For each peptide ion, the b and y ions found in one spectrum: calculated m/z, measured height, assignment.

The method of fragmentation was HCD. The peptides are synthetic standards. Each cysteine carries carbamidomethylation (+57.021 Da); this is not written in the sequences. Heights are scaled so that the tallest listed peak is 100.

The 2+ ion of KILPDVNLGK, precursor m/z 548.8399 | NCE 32
```text
#1 147.11 (I=5) = y1
#2 204.13 (I=11) = y2
#3 242.19 (I=8) = b2
#4 317.22 (I=9) = y3
#5 355.27 (I=17) = b3
#6 371.71 (I=10) = y7++
#7 428.25 (I=5) = y8++
#8 431.26 (I=11) = y4
#9 530.33 (I=16) = y5
#10 645.36 (I=8) = y6
#11 742.41 (I=100) = y7
#12 780.46 (I=5) = b7
#13 855.49 (I=64) = y8
#14 893.55 (I=3) = b8
#15 968.58 (I=19) = y9
```

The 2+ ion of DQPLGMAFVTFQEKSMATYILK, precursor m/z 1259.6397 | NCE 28
```text
#1 147.11 (I=2) = y1
#2 244.09 (I=10) = b2
#3 260.20 (I=12) = y2
#4 341.15 (I=5) = b3
#5 373.28 (I=7) = y3
#6 454.23 (I=3) = b4
#7 511.25 (I=6) = b5
#8 536.34 (I=6) = y4
#9 637.39 (I=6) = y5
#10 642.29 (I=11) = b6
#11 708.43 (I=5) = y6
#12 713.33 (I=13) = b7
#13 860.40 (I=10) = b8
#14 903.48 (I=5) = y15++
#15 926.50 (I=8) = y8
#16 939.00 (I=12) = y16++
#17 941.45 (I=2) = b17++
#18 959.47 (I=16) = b9
#19 991.97 (I=3) = b18++
#20 1004.52 (I=4) = y17++
#21 1033.03 (I=14) = y18++
#22 1054.60 (I=5) = y9
#23 1060.51 (I=5) = b10
#24 1073.50 (I=5) = b19++
#25 1130.04 (I=5) = b20++
#26 1138.10 (I=100) = y20++
#27 1183.64 (I=4) = y10
#28 1186.59 (I=4) = b21++
#29 1202.13 (I=29) = y21++
#30 1207.58 (I=3) = b11
#31 1311.70 (I=4) = y11
#32 1458.77 (I=4) = y12
#33 1559.81 (I=6) = y13
```

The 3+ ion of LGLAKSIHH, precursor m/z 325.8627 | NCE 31
```text
#1 156.08 (I=100) = y1
#2 171.11 (I=31) = b2
#3 247.13 (I=3) = y4++
#4 284.20 (I=3) = b3
#5 293.14 (I=20) = y2
#6 311.18 (I=9) = y5++
#7 346.70 (I=13) = y6++
#8 403.24 (I=5) = y7++
#9 406.22 (I=7) = y3
#10 431.75 (I=12) = y8++
#11 493.25 (I=30) = y4
#12 570.36 (I=4) = b6
#13 621.35 (I=16) = y5
#14 692.38 (I=21) = y6
```

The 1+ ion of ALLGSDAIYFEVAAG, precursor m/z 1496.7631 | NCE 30
```text
#1 185.13 (I=10) = b2
#2 298.21 (I=8) = b3
#3 355.23 (I=6) = b4
#4 557.29 (I=33) = b6
#5 628.33 (I=100) = b7
#6 741.41 (I=42) = b8
#7 904.48 (I=25) = b9
#8 1051.55 (I=7) = b10
#9 1180.59 (I=13) = b11
```

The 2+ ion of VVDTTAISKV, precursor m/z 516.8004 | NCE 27
```text
#1 118.09 (I=2) = y1
#2 199.14 (I=52) = b2
#3 246.18 (I=5) = y2
#4 314.17 (I=10) = b3
#5 333.21 (I=13) = y3
#6 415.22 (I=4) = b4
#7 446.30 (I=6) = y4
#8 458.26 (I=4) = b9++
#9 467.27 (I=2) = y9++
#10 517.33 (I=9) = y5
#11 587.30 (I=3) = b6
#12 618.38 (I=9) = y6
#13 700.39 (I=2) = b7
#14 719.43 (I=13) = y7
#15 834.46 (I=100) = y8
#16 915.51 (I=1) = b9
#17 933.53 (I=13) = y9
```

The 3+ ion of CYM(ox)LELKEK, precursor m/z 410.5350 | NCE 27
```text
#1 147.11 (I=30) = y1
#2 202.63 (I=5) = y3++
#3 259.17 (I=83) = y4++
#4 276.16 (I=42) = y2
#5 323.69 (I=9) = y5++
#6 324.10 (I=38) = b2
#7 380.23 (I=44) = y6++
#8 404.25 (I=64) = y3
#9 453.75 (I=100) = y7++
#10 471.14 (I=93) = b3
#11 517.33 (I=97) = y4
#12 535.28 (I=67) = y8++
#13 542.25 (I=7) = b8++
#14 584.22 (I=27) = b4
#15 646.38 (I=60) = y5
#16 713.26 (I=11) = b5
#17 759.46 (I=45) = y6
#18 826.35 (I=3) = b6
#19 906.50 (I=5) = y7
```

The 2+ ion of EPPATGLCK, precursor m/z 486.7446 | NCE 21
```text
#1 147.11 (I=4) = y1
#2 227.10 (I=5) = b2
#3 307.14 (I=8) = y2
#4 373.70 (I=100) = y7++
#5 420.23 (I=2) = y3
#6 422.22 (I=5) = y8++
#7 477.25 (I=33) = y4
#8 578.30 (I=20) = y5
#9 649.33 (I=9) = y6
#10 746.39 (I=51) = y7
```

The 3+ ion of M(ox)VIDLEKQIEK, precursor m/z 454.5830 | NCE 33
```text
#1 147.11 (I=100) = y1
#2 247.11 (I=18) = b2
#3 276.16 (I=44) = y2
#4 323.20 (I=14) = y5++
#5 360.20 (I=11) = b3
#6 389.24 (I=42) = y3
#7 444.26 (I=61) = y7++
#8 475.22 (I=12) = b4
#9 501.78 (I=87) = y8++
#10 517.30 (I=64) = y4
#11 558.32 (I=60) = y9++
#12 607.85 (I=11) = y10++
#13 645.39 (I=62) = y5
#14 774.44 (I=48) = y6
#15 887.52 (I=29) = y7
#16 1002.55 (I=35) = y8
```

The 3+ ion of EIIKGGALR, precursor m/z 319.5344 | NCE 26
```text
#1 144.61 (I=1) = y2++
#2 175.12 (I=11) = y1
#3 180.12 (I=1) = y3++
#4 208.63 (I=2) = y4++
#5 288.20 (I=17) = y2
#6 301.19 (I=67) = y6++
#7 357.73 (I=32) = y7++
#8 359.24 (I=10) = y3
#9 414.28 (I=2) = y8++
#10 416.26 (I=10) = y4
#11 473.28 (I=100) = y5
#12 601.38 (I=12) = y6
```

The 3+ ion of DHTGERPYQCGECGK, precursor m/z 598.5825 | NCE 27
```text
#1 147.11 (I=1) = y1
#2 204.13 (I=3) = y2
#3 253.09 (I=51) = b2
#4 354.14 (I=11) = b3
#5 364.16 (I=5) = y3
#6 542.74 (I=1) = b9++
#7 550.23 (I=1) = y5
#8 627.77 (I=4) = y10++
#9 692.29 (I=3) = y11++
#10 710.26 (I=3) = y6
#11 715.79 (I=5) = b12++
#12 720.80 (I=43) = y12++
#13 771.33 (I=100) = y13++
#14 824.32 (I=3) = b14++
```

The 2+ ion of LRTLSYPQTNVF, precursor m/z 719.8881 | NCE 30
```text
#1 166.09 (I=16) = y1
#2 265.15 (I=12) = y2
#3 270.19 (I=4) = b2
#4 371.24 (I=2) = b3
#5 416.24 (I=6) = b7++
#6 480.27 (I=7) = b8++
#7 484.32 (I=7) = b4
#8 530.79 (I=10) = b9++
#9 571.36 (I=15) = b5
#10 587.81 (I=5) = b10++
#11 637.35 (I=20) = b11++
#12 705.36 (I=12) = y6
#13 734.42 (I=100) = b6
#14 831.47 (I=3) = b7
#15 959.53 (I=24) = b8
#16 1060.58 (I=9) = b9
#17 1174.62 (I=23) = b10
#18 1273.69 (I=3) = b11
```

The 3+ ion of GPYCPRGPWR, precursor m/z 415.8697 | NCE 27
```text
#1 155.08 (I=8) = b2
#2 175.12 (I=3) = y1
#3 384.72 (I=12) = y6++
#4 464.73 (I=24) = y7++
#5 515.27 (I=2) = y4
#6 546.26 (I=100) = y8++
#7 594.79 (I=4) = y9++
```